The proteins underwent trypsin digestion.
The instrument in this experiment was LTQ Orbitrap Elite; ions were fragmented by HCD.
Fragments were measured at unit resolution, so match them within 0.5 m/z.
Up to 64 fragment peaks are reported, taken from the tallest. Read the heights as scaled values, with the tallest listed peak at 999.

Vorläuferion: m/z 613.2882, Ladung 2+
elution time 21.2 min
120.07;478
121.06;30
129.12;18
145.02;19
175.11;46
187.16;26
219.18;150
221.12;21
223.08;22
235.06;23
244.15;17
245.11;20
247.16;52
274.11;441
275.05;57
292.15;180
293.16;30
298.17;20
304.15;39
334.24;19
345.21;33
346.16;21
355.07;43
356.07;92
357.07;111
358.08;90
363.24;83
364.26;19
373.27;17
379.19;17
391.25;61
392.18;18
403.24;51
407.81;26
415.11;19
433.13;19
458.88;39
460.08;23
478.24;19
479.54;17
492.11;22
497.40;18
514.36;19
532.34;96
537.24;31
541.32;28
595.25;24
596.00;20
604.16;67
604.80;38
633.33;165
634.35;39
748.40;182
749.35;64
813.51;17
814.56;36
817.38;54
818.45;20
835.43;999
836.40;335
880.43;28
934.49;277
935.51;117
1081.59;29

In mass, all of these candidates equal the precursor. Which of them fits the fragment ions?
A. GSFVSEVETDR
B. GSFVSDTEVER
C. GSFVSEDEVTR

B, i.e. GSFVSDTEVER. Matches (b and y ions) = 10 for A, 14 for B and 10 for C.

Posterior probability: 99%
Ions assigned: immonium F at 120.07; y1 at 175.11; b3-H2O at 274.11; b3 at 292.15; y2 at 304.15; a4 at 363.24; b4 at 391.25; b4 iso1 at 392.18; y3 at 403.24; b5 at 478.24; y4 at 532.34; y9^2 at 541.32; y5 at 633.33; y5 iso1 at 634.35; y6 at 748.40; y6 iso1 at 749.35; y7-H2O at 817.38; y7 at 835.43; y7 iso1 at 836.40; y8 at 934.49; y8 iso1 at 935.51; y9 at 1081.59